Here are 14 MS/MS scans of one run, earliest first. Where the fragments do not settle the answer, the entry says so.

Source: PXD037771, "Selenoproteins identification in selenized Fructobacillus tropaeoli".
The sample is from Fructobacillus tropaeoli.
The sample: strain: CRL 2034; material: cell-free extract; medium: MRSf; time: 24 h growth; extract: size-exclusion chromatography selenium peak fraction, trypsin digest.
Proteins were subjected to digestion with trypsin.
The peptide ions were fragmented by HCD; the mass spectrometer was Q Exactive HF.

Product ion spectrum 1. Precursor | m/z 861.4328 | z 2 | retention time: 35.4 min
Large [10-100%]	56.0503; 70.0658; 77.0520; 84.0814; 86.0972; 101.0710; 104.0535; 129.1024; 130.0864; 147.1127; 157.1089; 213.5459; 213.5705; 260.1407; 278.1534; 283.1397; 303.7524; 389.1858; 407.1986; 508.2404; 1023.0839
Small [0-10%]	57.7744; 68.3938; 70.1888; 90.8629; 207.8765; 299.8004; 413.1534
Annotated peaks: 147.1127 [y1 +K], 278.1534 [y2 +M], 407.1986 [y3 +E], 508.2404 [y4 +T], 129.1024 [y1-18], 130.0864 [y1-17], 260.1407 [y2-18], 389.1858 [y3-18], 70.0658 [imm P], 84.0814 [imm K-17], 86.0972 [imm L/I], 101.0710 [imm Q], 104.0535 [imm M]
Match: RPIITEASM(ox)AQTEMK
Estimated confidence: fairly high, 90%
PTMs: oxidation on M9; Chemical formula: C71H124N20O25S2; Theoretical neutral mass: 1720.8488 Da; Precursor error: +1.3 ppm; Cleavages seen: 4 of 14; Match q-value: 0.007

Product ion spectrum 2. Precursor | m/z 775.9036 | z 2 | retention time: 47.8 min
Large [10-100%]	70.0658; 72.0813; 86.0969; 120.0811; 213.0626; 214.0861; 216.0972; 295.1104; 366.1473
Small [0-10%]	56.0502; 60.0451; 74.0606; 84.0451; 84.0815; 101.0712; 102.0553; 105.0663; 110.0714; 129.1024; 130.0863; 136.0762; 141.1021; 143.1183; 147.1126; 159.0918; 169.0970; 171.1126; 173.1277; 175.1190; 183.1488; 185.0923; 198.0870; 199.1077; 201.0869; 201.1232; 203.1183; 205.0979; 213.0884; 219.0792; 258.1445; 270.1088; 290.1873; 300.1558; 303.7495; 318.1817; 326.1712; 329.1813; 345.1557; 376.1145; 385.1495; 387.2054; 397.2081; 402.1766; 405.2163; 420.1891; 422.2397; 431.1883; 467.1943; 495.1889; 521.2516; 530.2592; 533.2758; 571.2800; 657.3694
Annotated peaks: 175.1190 [y1 +R], 521.2516 [y4 +AM(ox)Q], 205.0979 [b2 +FG], 318.1817 [b3 +I], 405.2163 [b4 +S], 533.2758 [b5 +Q], 657.3694 [y6-64], 387.2054 [b4-18], 290.1873 [a3], 143.1183 [GI-28 internal], 171.1126 [GI internal], 173.1277 [IS-28 internal], 198.0870 [SQ-18 internal], 199.1077 [PT internal], 201.1232 [IS internal], 216.0972 [SQ internal], 219.0792 [AM(ox) internal], 258.1445 [GIS internal], 329.1813 [ISQ internal], 60.0451 [imm S], 70.0658 [imm P], 72.0813 [imm V], 74.0606 [imm T], 84.0451 [imm Q-17], 86.0969 [imm L/I], 101.0712 [imm Q], 120.0811 [imm F]
Match: FGISQPTVSLAM(ox)QR
Estimated confidence: fairly high, 90%
PTMs: oxidation on M12; Chemical formula: C67H111N19O21S; Theoretical neutral mass: 1549.7923 Da; Precursor error: +0.2 ppm; Cleavages seen: 6 of 13; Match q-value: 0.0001

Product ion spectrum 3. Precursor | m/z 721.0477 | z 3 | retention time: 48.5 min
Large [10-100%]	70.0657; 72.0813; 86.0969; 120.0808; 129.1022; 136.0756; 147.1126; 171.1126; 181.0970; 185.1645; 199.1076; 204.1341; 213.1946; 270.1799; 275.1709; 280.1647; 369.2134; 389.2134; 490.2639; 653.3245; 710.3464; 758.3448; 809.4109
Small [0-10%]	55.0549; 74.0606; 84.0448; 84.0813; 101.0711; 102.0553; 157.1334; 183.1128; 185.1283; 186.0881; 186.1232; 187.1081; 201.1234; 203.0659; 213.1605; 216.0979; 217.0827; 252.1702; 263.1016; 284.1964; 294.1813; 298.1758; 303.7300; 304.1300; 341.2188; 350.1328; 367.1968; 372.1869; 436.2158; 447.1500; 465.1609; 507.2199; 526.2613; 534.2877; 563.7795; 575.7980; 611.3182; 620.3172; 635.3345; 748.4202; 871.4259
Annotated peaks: 147.1126 [y1 +K], 74.0606 [y1^2], 204.1341 [y2 +G], 275.1709 [y3 +A], 389.2134 [y4 +N], 490.2639 [y5 +T], 653.3245 [y6 +Y], 710.3464 [y7 +G], 809.4109 [y8 +V], 758.3448 [b6], 871.4259 [b7 +L], 436.2158 [b7^2], 620.3172 [b11^2], 129.1022 [y1-18], 186.1232 [y2-18], 187.1081 [y2-17], 372.1869 [y4-17], 526.2613 [b9-18^2], 575.7980 [b10-18^2], 611.3182 [b11-18^2], 101.0711 [a1], 157.1334 [AL-28 internal], 171.1126 [VA internal], 181.0970 [PT-18 internal], 183.1128 [TV-18 internal], 185.1283 [AL internal], 185.1645 [LV-28 internal], 186.0881 [NA internal], 199.1076 [PT internal], 201.1234 [TV internal], 213.1605 [LV internal], 216.0979 [TN internal], 217.0827 [ES internal], 270.1799 [LVG internal], 280.1647 [PTV-18 internal], 284.1964 [VAL internal], 298.1758 [PTV internal], 341.2188 [ALVG internal], 369.2134 [PTVA internal], 70.0657 [imm P], 72.0813 [imm V], 84.0448 [imm E-18], 84.0813 [imm K-17], 86.0969 [imm L/I], 102.0553 [imm E], 136.0756 [imm Y]
Match: QRQESELPTVALVGYTNAGK
Estimated confidence: high, 99%
PTMs: none; Chemical formula: C93H153N27O32; Theoretical neutral mass: 2160.1175 Da; Precursor error: +1.7 ppm; Cleavages seen: 11 of 19; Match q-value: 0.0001
Another precursor seems to contribute: SDFDVELTSAGTAK (2+, m/z 720.84): 203.0659 [b2], 350.1328 [b3], 465.1609 [b4], 534.2877 [y6], 635.3345 [y7], 748.4202 [y8]

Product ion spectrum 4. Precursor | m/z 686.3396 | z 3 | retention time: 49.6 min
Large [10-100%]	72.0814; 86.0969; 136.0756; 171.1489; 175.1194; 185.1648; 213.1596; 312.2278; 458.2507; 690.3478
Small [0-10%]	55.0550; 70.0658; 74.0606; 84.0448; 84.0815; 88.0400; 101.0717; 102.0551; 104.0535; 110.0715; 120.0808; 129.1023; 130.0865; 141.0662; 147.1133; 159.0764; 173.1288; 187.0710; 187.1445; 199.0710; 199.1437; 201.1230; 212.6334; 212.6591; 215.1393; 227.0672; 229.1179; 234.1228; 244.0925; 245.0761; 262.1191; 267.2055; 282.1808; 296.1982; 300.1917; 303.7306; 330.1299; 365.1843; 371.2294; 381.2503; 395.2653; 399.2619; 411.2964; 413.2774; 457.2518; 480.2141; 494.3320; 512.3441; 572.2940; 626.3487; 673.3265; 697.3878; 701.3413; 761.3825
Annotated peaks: 175.1194 [y1 +R], 458.2507 [y3 +PW], 572.2940 [y4 +N], 701.3413 [y5 +E], 457.2518 [b4], 673.3265 [b6 +TD], 70.0658 [imm P], 72.0814 [imm V], 74.0606 [imm T], 84.0448 [imm E-18], 86.0969 [imm L/I], 88.0400 [imm D], 101.0717 [imm Q], 102.0551 [imm E]
Match: RQTATDLDLVDQENPWR
Estimated confidence: fairly high, 90%
PTMs: none; Chemical formula: C87H137N27O31; Theoretical neutral mass: 2055.9974 Da; Precursor error: -0.2 ppm; Cleavages seen: 6 of 16; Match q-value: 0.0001
Another precursor seems to contribute: IVVVTVAPIDM(ox)AK (2+, m/z 686.40): 147.1133 [y1], 213.1596 [b2], 312.2278 [b3], 365.1843 [y3], 411.2964 [b4], 480.2141 [y4], 512.3441 [b5], 690.3478 [y6], 761.3825 [y7]

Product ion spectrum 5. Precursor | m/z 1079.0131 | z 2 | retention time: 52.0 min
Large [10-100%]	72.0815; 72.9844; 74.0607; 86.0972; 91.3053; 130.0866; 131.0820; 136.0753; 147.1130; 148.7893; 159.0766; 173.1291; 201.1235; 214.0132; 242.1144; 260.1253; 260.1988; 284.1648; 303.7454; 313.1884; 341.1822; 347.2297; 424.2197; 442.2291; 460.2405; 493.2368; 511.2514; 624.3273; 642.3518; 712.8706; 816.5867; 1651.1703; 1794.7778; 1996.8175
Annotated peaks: 147.1130 [y1 +K], 260.1988 [y2 +I], 347.2297 [y3 +S], 159.0766 [b2 +SA], 260.1253 [b3 +T], 460.2405 [b5 +VT], 130.0866 [y1-17], 242.1144 [b3-18], 341.1822 [b4-18], 442.2291 [b5-18], 642.3518 [b7-18], 131.0820 [a2], 173.1291 [TV-28 internal], 201.1235 [TV internal], 72.0815 [imm V], 74.0607 [imm T], 86.0972 [imm L/I]
Match: SATVTSLTNWTSEDTTDSIK
Estimated confidence: fairly high, 90%
PTMs: none; Chemical formula: C90H145N23O38; Theoretical neutral mass: 2156.0121 Da; Precursor error: -0.2 ppm; Cleavages seen: 6 of 19; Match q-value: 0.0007

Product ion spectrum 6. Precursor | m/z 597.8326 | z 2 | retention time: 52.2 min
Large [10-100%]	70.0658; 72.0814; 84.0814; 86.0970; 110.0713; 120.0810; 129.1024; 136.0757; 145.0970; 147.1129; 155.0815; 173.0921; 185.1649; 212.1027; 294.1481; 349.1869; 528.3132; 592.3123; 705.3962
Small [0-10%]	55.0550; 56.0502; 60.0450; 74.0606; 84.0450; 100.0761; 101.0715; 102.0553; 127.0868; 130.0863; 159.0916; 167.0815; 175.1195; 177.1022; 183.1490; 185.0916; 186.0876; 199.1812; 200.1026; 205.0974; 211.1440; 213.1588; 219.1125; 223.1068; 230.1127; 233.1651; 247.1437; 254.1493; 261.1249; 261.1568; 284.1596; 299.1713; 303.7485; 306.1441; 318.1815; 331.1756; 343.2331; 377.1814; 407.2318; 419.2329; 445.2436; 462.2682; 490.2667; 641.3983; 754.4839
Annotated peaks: 147.1129 [y1 +K], 294.1481 [y2 +M(ox)], 407.2318 [y3 +L], 592.3123 [y5 +GQ], 705.3962 [y6 +I], 173.0921 [b2 +AT], 230.1127 [b3 +G], 377.1814 [b4 +F], 490.2667 [b5 +L], 129.1024 [y1-18], 130.0863 [y1-17], 343.2331 [y3-64], 528.3132 [y5-64], 641.3983 [y6-64], 754.4839 [y7-64], 155.0815 [b2-18], 212.1027 [b3-18], 145.0970 [a2], 349.1869 [a4], 462.2682 [a5], 177.1022 [GF-28 internal], 186.0876 [GQ internal], 205.0974 [GF internal], 261.1249 [LM(ox) internal], 299.1713 [IGQ internal], 306.1441 [TGF internal], 318.1815 [GFL internal], 74.0606 [imm T], 84.0450 [imm Q-17], 84.0814 [imm K-17], 86.0970 [imm L/I], 101.0715 [imm Q], 120.0810 [imm F]
Match: ATGFLIGQLM(ox)K
Estimated confidence: high, 99%
PTMs: oxidation on M10; Chemical formula: C54H91N13O15S; Theoretical neutral mass: 1193.6478 Da; Precursor error: +2.4 ppm; Cleavages seen: 8 of 10; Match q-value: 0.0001

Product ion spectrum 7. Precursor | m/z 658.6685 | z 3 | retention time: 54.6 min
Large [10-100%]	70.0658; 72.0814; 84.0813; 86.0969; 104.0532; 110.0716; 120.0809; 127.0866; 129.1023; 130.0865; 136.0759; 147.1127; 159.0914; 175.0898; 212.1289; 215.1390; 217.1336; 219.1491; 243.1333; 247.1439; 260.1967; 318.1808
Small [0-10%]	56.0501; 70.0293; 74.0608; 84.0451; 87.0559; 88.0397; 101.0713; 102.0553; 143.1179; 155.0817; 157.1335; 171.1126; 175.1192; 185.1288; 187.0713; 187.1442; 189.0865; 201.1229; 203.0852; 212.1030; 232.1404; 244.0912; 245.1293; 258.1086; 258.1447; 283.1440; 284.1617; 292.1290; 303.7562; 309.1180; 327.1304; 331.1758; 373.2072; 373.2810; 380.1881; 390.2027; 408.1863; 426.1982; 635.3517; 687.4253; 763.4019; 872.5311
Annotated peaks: 147.1127 [y1 +K], 74.0608 [y1^2], 260.1967 [y2 +L], 373.2810 [y3 +I], 187.1442 [y3^2], 247.1439 [b2 +FV], 318.1808 [b3 +A], 129.1023 [y1-18], 130.0865 [y1-17], 219.1491 [a2], 127.0866 [GP-28 internal], 143.1179 [VA-28 internal], 155.0817 [GP internal], 171.1126 [VA internal], 175.0898 [AM-28 internal], 201.1229 [SI internal], 203.0852 [AM internal], 212.1030 [GGP internal], 217.1336 [PF-28 internal], 245.1293 [PF internal], 258.1447 [GSI internal], 70.0658 [imm P], 72.0814 [imm V], 84.0813 [imm K-17], 86.0969 [imm L/I], 88.0397 [imm D], 104.0532 [imm M], 110.0716 [imm H], 120.0809 [imm F]
Match: FVAMGGPFGGDGGHGGSIILK
Estimated confidence: fairly high, 90%
PTMs: none; Chemical formula: C89H136N24O25S; Theoretical neutral mass: 1972.9829 Da; Precursor error: +0.4 ppm; Cleavages seen: 5 of 20; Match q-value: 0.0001

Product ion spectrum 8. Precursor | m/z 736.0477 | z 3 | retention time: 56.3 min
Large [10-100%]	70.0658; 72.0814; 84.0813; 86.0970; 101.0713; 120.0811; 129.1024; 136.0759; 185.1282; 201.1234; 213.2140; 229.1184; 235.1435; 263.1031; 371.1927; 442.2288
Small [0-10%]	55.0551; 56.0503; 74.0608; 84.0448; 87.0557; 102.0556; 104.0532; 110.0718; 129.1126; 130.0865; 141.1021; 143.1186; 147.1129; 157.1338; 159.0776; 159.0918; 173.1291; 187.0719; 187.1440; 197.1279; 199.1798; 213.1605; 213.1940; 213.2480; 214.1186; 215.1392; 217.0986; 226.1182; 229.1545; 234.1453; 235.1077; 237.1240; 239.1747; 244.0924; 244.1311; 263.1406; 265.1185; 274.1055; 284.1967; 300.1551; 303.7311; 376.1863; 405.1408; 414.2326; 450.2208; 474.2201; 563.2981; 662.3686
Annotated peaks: 147.1129 [y1 +K], 74.0608 [y1^2], 234.1453 [y2 +S], 450.2208 [y4 +TD], 563.2981 [y5 +L], 662.3686 [y6 +V], 229.1184 [b2 +LD], 300.1551 [b3 +A], 129.1024 [y1-18], 130.0865 [y1-17], 217.0986 [y4-17^2], 201.1234 [a2], 159.0776 [DA-28 internal], 187.0719 [DA internal], 187.1440 [LT-28 internal], 197.1279 [LT-18 internal], 213.1605 [VL internal], 215.1392 [LT internal], 235.1077 [FD-28 internal], 244.0924 [DQ internal], 244.1311 [DK internal], 263.1031 [FD internal], 442.2288 [DQVV internal], 72.0814 [imm V], 84.0448 [imm E-18], 84.0813 [imm K-17], 86.0970 [imm L/I], 101.0713 [imm Q], 102.0556 [imm E], 120.0811 [imm F]
Match: LDAQEGDKVVFDQVVLTDSK
Estimated confidence: fairly high, 90%
PTMs: none; Chemical formula: C96H156N24O35; Theoretical neutral mass: 2205.1165 Da; Precursor error: +2.2 ppm; Cleavages seen: 7 of 19; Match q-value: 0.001

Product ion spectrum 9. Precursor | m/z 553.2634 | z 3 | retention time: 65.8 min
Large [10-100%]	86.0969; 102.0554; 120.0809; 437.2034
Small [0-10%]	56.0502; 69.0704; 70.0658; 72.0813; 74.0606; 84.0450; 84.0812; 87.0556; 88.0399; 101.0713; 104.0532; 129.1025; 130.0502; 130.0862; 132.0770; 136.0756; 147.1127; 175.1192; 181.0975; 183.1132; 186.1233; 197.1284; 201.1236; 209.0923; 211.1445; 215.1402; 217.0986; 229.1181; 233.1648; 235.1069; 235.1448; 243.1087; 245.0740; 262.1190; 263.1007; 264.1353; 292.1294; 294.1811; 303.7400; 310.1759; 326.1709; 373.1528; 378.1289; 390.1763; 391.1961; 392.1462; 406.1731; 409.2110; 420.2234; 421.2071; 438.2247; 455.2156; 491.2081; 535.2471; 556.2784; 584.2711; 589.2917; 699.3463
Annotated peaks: 147.1127 [y1 +K], 74.0606 [y1^2], 310.1759 [y2 +Y], 699.3463 [y5 +FNQ], 455.2156 [b4], 129.1025 [y1-18], 130.0862 [y1-17], 420.2234 [y3-18], 421.2071 [y3-17], 535.2471 [y4-17], 209.0923 [b2-18], 437.2034 [b4-18], 584.2711 [b5-18], 102.0554 [a1], 201.1236 [LD-28 internal], 211.1445 [PL internal], 229.1181 [LD internal], 235.1069 [DF-28 internal], 243.1087 [NQ internal], 262.1190 [FN internal], 263.1007 [DF internal], 264.1353 [QY-28 internal], 292.1294 [QY internal], 326.1709 [PLD internal], 378.1289 [DFD internal], 390.1763 [FNQ internal], 392.1462 [FDE internal], 406.1731 [NQY internal], 70.0658 [imm P], 84.0450 [imm E-18], 84.0812 [imm K-17], 86.0969 [imm L/I], 87.0556 [imm N], 88.0399 [imm D], 101.0713 [imm Q], 120.0809 [imm F], 136.0756 [imm Y]
Match: EPLDFDEIFNQYK
Estimated confidence: fairly high, 90%
PTMs: none; Chemical formula: C77H108N16O25; Theoretical neutral mass: 1656.7672 Da; Precursor error: +0.7 ppm; Cleavages seen: 4 of 12; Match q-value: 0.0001

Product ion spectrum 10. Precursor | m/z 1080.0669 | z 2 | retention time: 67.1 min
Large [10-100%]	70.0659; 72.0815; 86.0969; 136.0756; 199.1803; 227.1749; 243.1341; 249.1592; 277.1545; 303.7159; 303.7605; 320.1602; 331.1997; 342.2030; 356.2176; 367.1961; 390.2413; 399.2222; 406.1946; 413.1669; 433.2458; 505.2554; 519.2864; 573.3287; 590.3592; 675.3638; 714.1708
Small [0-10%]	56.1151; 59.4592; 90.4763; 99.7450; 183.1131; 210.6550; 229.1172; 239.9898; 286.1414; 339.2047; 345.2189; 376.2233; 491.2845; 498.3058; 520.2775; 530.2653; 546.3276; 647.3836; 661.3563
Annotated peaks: 277.1545 [b2 +YL], 390.2413 [b3 +L], 519.2864 [b4 +E], 675.3638 [b6 +VG], 249.1592 [a2], 491.2845 [a4], 199.1803 [LL-28 internal], 227.1749 [LL internal], 229.1172 [EV internal], 243.1341 [LE internal], 286.1414 [EVG internal], 342.2030 [LEV internal], 356.2176 [LLE internal], 399.2222 [LEVG internal], 413.1669 [PAED internal], 70.0659 [imm P], 72.0815 [imm V], 86.0969 [imm L/I], 136.0756 [imm Y]
Match: YLLEVGVPAEDIILEDQSR
Estimated confidence: low, 60%

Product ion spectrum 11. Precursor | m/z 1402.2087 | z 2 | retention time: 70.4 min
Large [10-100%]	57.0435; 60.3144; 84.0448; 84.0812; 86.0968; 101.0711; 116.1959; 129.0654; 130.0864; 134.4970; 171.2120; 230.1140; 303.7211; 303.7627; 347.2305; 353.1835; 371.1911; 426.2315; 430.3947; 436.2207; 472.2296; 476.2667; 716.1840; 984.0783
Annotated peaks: 347.2305 [y3 +SLK], 476.2667 [y4 +E], 371.1911 [b3 +EIQ], 130.0864 [y1-17], 353.1835 [b3-18], 84.0448 [imm E-18], 84.0812 [imm K-17], 86.0968 [imm L/I], 101.0711 [imm Q]
Match: EIQTQVDFLQAENDQLLDQVESLK
Estimated confidence: low, 60%

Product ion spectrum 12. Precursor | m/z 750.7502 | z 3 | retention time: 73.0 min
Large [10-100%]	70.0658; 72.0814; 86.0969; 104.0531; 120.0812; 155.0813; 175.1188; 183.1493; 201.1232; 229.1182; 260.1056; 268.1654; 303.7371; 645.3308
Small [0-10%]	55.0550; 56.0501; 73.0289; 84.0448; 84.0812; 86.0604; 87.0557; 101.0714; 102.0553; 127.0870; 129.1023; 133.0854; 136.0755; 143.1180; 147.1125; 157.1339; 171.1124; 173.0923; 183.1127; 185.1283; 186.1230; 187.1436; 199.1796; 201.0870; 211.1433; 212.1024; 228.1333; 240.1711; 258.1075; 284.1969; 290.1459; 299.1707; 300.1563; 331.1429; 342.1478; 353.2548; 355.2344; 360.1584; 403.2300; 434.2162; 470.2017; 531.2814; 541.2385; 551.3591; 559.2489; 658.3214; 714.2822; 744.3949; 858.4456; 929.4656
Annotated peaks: 175.1188 [y1 +R], 290.1459 [y2 +D], 403.2300 [y3 +I], 645.3308 [y5 +NQ], 744.3949 [y6 +V], 858.4456 [y7 +N], 229.1182 [b2 +EV], 360.1584 [b3 +M], 559.2489 [b5 +QA], 658.3214 [b6 +V], 342.1478 [b3-18], 470.2017 [b4-18], 541.2385 [b5-18], 102.0553 [a1], 201.1232 [a2], 127.0870 [GP-28 internal], 143.1180 [AV-28 internal], 155.0813 [GP internal], 157.1339 [LA-28 internal], 171.1124 [AV internal], 183.1493 [PL-28 internal], 185.1283 [LA internal], 211.1433 [PL internal], 228.1333 [AVG internal], 260.1056 [MQ internal], 268.1654 [GPL internal], 284.1969 [AVL internal], 299.1707 [QAV internal], 331.1429 [MQA internal], 355.2344 [AVLA internal], 70.0658 [imm P], 72.0814 [imm V], 84.0448 [imm E-18], 86.0969 [imm L/I], 87.0557 [imm N], 101.0714 [imm Q], 104.0531 [imm M]
Match: EVMQAVLAVGPLLANVNQIDR
Estimated confidence: high, 99%
PTMs: none; Chemical formula: C98H168N28O30S; Theoretical neutral mass: 2249.2202 Da; Precursor error: +3.8 ppm; Cleavages seen: 10 of 20; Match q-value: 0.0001

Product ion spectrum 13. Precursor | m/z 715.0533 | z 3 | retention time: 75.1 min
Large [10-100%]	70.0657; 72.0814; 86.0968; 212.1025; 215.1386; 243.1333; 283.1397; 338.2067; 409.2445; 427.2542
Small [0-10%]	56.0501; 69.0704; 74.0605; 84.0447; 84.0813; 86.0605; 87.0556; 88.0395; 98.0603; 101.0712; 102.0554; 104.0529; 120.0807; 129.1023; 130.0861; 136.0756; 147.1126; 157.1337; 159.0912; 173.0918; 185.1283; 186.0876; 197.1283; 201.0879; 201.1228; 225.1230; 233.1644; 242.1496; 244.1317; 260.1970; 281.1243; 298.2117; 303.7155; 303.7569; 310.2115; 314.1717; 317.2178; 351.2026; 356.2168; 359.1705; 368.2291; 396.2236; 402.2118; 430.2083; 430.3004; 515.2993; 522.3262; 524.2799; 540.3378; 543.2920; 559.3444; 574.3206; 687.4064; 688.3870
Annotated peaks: 147.1126 [y1 +K], 74.0605 [y1^2], 260.1970 [y2 +I], 317.2178 [y3 +G], 430.3004 [y4 +L], 559.3444 [y5 +E], 688.3870 [y6 +E], 243.1333 [b2 +EI], 356.2168 [b3 +I], 427.2542 [b4 +A], 540.3378 [b5 +I], 687.4064 [b6 +F], 129.1023 [y1-18], 130.0861 [y1-17], 225.1230 [b2-18], 338.2067 [b3-18], 409.2445 [b4-18], 522.3262 [b5-18], 102.0554 [a1], 215.1386 [a2], 157.1337 [IA-28 internal], 185.1283 [IA internal], 186.0876 [NA internal], 212.1025 [PN internal], 242.1496 [IQ internal], 283.1397 [PNA internal], 298.2117 [IIA internal], 359.1705 [FPN internal], 396.2236 [PNAI internal], 430.2083 [FPNA internal], 524.2799 [PNAIQ internal], 70.0657 [imm P], 84.0447 [imm E-18], 84.0813 [imm K-17], 86.0968 [imm L/I], 87.0556 [imm N], 101.0712 [imm Q], 104.0529 [imm M], 120.0807 [imm F]
Match: EIIAIFPNAIQGGMEELGIK
Estimated confidence: high, 99%
PTMs: none; Chemical formula: C97H159N23O29S; Theoretical neutral mass: 2142.1395 Da; Precursor error: -0.7 ppm; Cleavages seen: 11 of 19; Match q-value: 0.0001

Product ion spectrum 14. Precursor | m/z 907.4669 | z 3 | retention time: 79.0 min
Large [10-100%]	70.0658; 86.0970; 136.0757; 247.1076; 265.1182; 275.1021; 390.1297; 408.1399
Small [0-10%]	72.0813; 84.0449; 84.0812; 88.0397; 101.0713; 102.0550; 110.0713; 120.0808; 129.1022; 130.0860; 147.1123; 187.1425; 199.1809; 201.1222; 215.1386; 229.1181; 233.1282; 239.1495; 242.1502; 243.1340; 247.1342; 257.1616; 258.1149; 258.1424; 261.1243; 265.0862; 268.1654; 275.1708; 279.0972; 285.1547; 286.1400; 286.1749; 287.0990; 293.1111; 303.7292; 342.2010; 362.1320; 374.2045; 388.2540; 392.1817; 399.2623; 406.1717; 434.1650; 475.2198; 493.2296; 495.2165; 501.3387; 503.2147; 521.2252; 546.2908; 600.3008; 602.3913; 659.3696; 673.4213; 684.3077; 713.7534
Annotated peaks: 147.1123 [y1 +K], 275.1708 [y2 +Q], 388.2540 [y3 +I], 501.3387 [y4 +L], 602.3913 [y5 +T], 673.4213 [y6 +A], 293.1111 [b2 +EY], 408.1399 [b3 +D], 521.2252 [b4 +L], 129.1022 [y1-18], 130.0860 [y1-17], 257.1616 [y2-18], 258.1424 [y2-17], 275.1021 [b2-18], 390.1297 [b3-18], 503.2147 [b4-18], 102.0550 [a1], 265.1182 [a2], 493.2296 [a4], 187.1425 [TL-28 internal], 201.1222 [DL-28 internal], 215.1386 [TL internal], 229.1181 [DL internal], 233.1282 [PY-28 internal], 242.1502 [IQ internal], 243.1340 [EL internal], 261.1243 [PY internal], 268.1654 [IAT-18 internal], 279.0972 [YD internal], 286.1400 [IDG internal], 286.1749 [IAT internal], 287.0990 [DGN internal], 342.2010 [DLI internal], 374.2045 [PYI internal], 392.1817 [YDL internal], 399.2623 [IATL internal], 434.1650 [DGNF internal], 495.2165 [HELD internal], 546.2908 [PYIAT internal], 70.0658 [imm P], 84.0449 [imm E-18], 84.0812 [imm K-17], 86.0970 [imm L/I], 88.0397 [imm D], 101.0713 [imm Q], 110.0713 [imm H], 120.0808 [imm F], 136.0757 [imm Y]
Match: EYDLIDGNFIHELDPYIATLIQK
Estimated confidence: fairly high, 90%
PTMs: none; Chemical formula: C126H190N28O39; Theoretical neutral mass: 2719.3745 Da; Precursor error: +1.6 ppm; Cleavages seen: 9 of 22; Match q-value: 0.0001